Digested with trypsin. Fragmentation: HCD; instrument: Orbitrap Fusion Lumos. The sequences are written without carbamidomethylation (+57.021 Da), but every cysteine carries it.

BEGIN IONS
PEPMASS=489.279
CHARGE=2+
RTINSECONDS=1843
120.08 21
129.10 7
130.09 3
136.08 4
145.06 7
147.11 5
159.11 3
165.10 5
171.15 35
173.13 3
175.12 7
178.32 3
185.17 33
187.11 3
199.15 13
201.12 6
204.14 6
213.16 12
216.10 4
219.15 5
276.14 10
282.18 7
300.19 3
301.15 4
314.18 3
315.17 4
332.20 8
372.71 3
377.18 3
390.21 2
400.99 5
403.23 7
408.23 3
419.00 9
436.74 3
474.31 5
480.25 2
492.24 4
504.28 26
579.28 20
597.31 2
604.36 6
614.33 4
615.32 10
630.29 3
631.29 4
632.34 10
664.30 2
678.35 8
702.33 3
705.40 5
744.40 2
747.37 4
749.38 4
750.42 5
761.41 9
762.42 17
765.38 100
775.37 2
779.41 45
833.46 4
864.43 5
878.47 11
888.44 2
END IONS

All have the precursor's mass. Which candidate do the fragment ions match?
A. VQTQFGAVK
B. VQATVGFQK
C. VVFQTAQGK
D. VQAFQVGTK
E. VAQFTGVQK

The answer is C.

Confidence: high
Ions assigned: 120.08 [Imm-F], 129.10 [y1-H2O], 130.09 [y1-NH3], 147.11 [y1], 171.15 [a2], 187.11 [y2-NH3], 199.15 [b2], 204.14 [y2], 315.17 [y3-NH3], 332.20 [y3], 377.18 [internal-FQT], 390.21 [y7²⁺], 403.23 [y4], 504.28 [y5], 614.33 [y6-H2O], 615.32 [y6-NH3], 632.34 [y6], 779.41 [y7]